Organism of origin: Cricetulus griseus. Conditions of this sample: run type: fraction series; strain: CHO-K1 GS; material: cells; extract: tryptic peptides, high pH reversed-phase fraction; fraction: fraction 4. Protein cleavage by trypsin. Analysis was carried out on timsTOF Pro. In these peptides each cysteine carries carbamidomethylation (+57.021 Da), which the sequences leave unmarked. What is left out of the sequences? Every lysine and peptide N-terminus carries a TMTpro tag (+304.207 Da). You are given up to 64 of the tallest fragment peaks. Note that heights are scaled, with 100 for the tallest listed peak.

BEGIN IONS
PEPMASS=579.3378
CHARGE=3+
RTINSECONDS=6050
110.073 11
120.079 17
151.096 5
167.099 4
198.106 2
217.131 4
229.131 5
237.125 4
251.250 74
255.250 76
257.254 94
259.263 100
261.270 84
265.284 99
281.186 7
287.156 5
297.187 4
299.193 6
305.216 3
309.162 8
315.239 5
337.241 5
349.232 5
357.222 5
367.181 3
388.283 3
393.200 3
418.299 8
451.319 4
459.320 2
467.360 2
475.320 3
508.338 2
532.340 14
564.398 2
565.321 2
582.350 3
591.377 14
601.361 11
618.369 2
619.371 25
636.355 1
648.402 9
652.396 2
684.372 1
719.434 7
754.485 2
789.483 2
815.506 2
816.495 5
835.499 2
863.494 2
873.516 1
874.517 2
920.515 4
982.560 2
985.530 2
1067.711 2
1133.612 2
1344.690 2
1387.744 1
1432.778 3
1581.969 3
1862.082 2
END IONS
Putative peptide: LGGSPFGPAGT(-h2o)GK
Confidence: 90%
Modified residues: dehydration on T11
Elemental formula: C67[13C]14H128N16[15N]4O21
Theoretical neutral mass: 1734.9914 Da
Explained intensity: 16%
Cleavages seen: 11 of 12
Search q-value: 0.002
Observed mass: 1734.992 Da
Order not shown by the fragments: P5-F6
Interpreted peaks: 120.079 (immonium F); 305.216 (cleaved tag); 418.299 (b1); 451.319 (y1); 475.320 (b2); 508.338 (y2); 532.340 (b3); 591.377 (y3); 601.361 (b4-H2O); 619.371 (b4); 648.402 (y4); 719.434 (y5); 816.495 (y6); 835.499 (a6); 863.494 (b6); 873.516 (y7); 920.515 (b7)